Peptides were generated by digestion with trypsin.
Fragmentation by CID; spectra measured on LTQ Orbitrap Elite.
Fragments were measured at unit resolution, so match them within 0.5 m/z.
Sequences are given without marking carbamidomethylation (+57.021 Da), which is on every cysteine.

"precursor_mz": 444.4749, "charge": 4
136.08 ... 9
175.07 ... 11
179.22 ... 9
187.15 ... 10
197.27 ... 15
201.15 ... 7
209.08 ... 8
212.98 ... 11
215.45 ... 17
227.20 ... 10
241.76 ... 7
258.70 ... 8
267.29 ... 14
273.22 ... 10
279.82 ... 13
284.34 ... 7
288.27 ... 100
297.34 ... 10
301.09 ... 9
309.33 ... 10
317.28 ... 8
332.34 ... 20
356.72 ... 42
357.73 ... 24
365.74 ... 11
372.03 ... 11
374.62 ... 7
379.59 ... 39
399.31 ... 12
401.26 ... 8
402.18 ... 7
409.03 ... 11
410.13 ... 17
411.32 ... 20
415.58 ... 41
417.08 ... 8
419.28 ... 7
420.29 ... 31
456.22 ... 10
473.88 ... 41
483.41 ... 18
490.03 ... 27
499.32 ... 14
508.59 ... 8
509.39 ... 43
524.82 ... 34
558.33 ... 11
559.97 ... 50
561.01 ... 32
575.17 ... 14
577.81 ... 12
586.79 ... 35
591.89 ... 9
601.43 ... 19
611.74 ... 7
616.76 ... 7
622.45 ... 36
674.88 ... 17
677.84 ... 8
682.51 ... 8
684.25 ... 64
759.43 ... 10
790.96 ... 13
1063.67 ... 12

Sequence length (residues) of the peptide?
15 residues long.

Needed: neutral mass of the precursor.
1773.870 Da, calculated as (m/z − 1.00728) × 4.

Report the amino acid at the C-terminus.
R (arginine).

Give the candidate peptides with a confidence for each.
#1 PPDVPDHAAYHPFRR, 99%

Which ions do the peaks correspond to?
immonium Y at 136.08, y1 at 175.07, y4 2+ at 288.27, y5 2+ at 356.72, b7 2+ at 379.59, b4 at 409.03, b8 2+ at 415.58, y7 2+ at 473.88, y8 2+ at 509.39, y4-NH3 at 558.33, y14 3+ at 559.97, y4 at 575.17, y9 2+ at 577.81, b11-H2O 2+ at 591.89, y11 2+ at 684.25, y13 2+ at 790.96, b10 at 1063.67

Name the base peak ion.
Peak at m/z 288.27, assigned y4 2+: the last 4 residues (PFRR), charge 2+.

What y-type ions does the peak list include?
y1, y4, y5, y7, y8, y9, y11, y13 and y14.

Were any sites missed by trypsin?
1: after R14.